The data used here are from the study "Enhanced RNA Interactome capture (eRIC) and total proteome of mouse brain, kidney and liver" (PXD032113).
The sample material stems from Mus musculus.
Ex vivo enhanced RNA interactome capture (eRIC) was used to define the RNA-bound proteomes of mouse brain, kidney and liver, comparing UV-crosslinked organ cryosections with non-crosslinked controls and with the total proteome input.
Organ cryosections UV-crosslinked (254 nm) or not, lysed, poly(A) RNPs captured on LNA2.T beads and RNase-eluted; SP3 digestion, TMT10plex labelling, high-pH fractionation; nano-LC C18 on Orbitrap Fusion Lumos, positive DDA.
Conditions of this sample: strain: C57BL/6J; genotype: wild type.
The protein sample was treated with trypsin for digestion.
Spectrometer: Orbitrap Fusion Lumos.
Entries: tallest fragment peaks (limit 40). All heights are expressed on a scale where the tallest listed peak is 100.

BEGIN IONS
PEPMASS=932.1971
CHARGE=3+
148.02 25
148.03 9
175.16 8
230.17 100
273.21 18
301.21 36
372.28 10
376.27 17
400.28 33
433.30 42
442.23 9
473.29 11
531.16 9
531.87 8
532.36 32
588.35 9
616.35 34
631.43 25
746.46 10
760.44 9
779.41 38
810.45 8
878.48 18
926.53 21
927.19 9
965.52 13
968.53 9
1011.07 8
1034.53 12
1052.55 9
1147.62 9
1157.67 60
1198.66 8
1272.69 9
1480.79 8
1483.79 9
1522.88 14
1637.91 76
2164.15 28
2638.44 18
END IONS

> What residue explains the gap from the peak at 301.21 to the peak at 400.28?
A residue mass of 99.07, that of valine (V), matches the observed gap of 99.07.

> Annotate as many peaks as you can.
| m/z | ion |
|---|---|
| 376.27 | y1 +K[+229.1629] |
| 433.30 | y2 +G |
| 532.36 | y3 +V |
| 631.43 | y4 +V |
| 746.46 | y5 +D |
| 1157.67 | y9 |
| 1272.69 | y10 +D |
| 301.21 | b1 +[+229.1629]-A |
| 400.28 | b2 +V |
| 616.35 | b4 +SE |
| 779.41 | b5 +Y |
| 878.48 | b6 +V |
| 965.52 | b7 +S |
| 1052.55 | b8 +S |
| 1522.88 | b10 +IK[+229.1629] |
| 1637.91 | b11 +D |
| 968.53 | b14(2+) +PSN |
| 2164.15 | b16 +LD |
| 1034.53 | b8-H2O |
| 1147.62 | b9-H2O |
| 810.45 | b11-H2O(2+) |
| 273.21 | a1 |
| 372.28 | a2 |
| 588.35 | a4 |
| 926.53 | precursor-NH3(3+) |
| 442.23 | internal NLDV |
| 473.29 | internal K[+229.1629]D |
| 230.17 | intact tag |

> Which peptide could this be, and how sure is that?
* [+229.1629]-AVSEYVSSIK[+229.1629]DPSNLDVVGK[+229.1629] - 99%

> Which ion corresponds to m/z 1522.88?
The ion b10 gives the peak at m/z 1522.88; it corresponds to the first 10 residues (AVSEYVSSIK), charge 1+.

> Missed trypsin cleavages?
1 missed: after K10.

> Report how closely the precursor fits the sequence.
The expected m/z is 932.1984, making the error -1.4 ppm.